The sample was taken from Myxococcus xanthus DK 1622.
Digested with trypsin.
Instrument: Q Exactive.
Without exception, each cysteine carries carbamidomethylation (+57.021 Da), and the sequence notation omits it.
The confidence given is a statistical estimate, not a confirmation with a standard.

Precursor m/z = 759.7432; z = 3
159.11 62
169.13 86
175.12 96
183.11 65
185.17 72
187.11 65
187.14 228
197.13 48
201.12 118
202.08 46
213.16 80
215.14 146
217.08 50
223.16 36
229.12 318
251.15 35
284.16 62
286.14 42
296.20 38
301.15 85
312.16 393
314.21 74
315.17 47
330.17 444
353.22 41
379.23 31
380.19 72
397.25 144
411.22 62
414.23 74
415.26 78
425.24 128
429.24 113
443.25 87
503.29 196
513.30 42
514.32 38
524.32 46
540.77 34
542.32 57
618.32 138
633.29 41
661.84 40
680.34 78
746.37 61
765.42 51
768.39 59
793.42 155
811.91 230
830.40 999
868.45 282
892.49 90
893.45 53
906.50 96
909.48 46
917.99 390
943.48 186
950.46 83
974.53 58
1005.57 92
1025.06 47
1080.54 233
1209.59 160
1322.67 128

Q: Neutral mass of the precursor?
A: The m/z less the proton mass (1.00728), all multiplied by 3, is 2276.208 Da.

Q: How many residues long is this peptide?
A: Peptide length = 21 residues.

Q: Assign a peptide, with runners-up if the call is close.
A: LDTIVLSNVLEHIPDDASAVR
P(correct): 99%
Other contenders: none

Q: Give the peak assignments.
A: [(175.12, "y1"), (185.17, "int(IV-CO)"), (187.14, "int(TI-CO)"), (197.13, "int(TI-H2O)"), (201.12, "a2"), (202.08, "int(SN)"), (213.16, "int(IV)"), (215.14, "int(TI)"), (217.08, "int(DT)"), (223.16, "int(HI-CO)"), (229.12, "b2"), (251.15, "int(HI)"), (296.20, "int(TIV-H2O)"), (301.15, "y6-NH3++"), (312.16, "b3-H2O"), (314.21, "int(TIV)"), (315.17, "int(LSN)"), (330.17, "b3"), (380.19, "int(LEH)"), (414.23, "int(VLSN)"), (415.26, "a4"), (425.24, "b4-H2O"), (429.24, "int(DTIV)"), (443.25, "b4"), (503.29, "y5"), (514.32, "a5"), (540.77, "y10++"), (542.32, "b5"), (618.32, "y6"), (661.84, "y12++"), (768.39, "y14++"), (811.91, "y15++"), (830.40, "y8"), (868.45, "y16++"), (909.48, "y17-NH3++"), (917.99, "y17++"), (943.48, "y9"), (974.53, "y18++"), (1025.06, "y19++"), (1080.54, "y10"), (1209.59, "y11"), (1322.67, "y12")]